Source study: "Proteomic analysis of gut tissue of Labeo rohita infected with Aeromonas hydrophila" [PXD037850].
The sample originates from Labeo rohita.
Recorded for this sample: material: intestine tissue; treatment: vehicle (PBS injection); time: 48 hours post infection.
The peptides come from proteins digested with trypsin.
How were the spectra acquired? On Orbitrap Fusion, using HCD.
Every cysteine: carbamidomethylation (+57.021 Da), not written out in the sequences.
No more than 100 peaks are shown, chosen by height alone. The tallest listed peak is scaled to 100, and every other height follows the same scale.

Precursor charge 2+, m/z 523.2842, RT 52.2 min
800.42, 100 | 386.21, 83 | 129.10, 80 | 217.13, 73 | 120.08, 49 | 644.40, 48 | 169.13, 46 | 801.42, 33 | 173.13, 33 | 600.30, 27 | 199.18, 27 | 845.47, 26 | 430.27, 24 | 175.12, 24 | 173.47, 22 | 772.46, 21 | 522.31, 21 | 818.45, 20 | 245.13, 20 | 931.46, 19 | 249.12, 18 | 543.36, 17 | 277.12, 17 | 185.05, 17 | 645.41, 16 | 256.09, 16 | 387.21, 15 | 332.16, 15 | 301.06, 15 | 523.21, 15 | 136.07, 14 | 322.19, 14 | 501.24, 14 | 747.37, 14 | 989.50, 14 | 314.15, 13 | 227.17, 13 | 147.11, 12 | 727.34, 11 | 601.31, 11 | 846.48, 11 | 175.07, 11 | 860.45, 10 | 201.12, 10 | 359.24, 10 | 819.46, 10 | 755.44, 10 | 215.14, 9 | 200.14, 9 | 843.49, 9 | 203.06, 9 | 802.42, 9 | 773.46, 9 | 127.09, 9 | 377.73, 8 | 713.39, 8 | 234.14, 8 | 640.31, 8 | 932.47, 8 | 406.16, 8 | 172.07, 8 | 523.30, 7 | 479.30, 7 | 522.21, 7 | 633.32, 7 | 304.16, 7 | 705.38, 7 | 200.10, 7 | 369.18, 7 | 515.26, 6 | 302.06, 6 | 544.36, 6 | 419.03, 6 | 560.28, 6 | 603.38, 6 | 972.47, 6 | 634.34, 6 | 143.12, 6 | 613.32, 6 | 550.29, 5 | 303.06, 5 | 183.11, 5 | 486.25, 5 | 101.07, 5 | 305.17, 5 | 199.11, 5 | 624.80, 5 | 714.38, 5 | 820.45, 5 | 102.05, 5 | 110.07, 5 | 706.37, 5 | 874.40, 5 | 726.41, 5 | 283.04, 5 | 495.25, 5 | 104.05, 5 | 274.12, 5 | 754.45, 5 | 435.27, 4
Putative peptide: DSAQTLAALR
Estimated confidence: almost certain
Close rivals: -
Modified residues: none; Formula: C43H76N14O16; Monoisotopic mass: 1044.5564 Da; Share of listed intensity explained: 18%; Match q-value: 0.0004
Peak identities:
- 175.12: y1
- 359.24: y3
- 430.27: y4
- 543.36: y5
- 644.40: y6
- 772.46: y7
- 843.49: y8
- 203.06: b2
- 754.45: y7-H2O
- 755.44: y7-NH3
- 377.73: y7-H2O++
- 185.05: b2-H2O
- 256.09: b3-H2O
- 175.07: a2
- 101.07: imm. Q
- 544.36: y5 13C
- 645.41: y6 13C
- 773.46: y7 13C
Likely co-fragmented peptide: IMSIVDPNR, 2+, precursor 522.78. Ions: b2 245.13, b3 332.16, y3 386.21, y4 501.24, y5 600.30, y6 713.39, y7 800.42, y8 931.46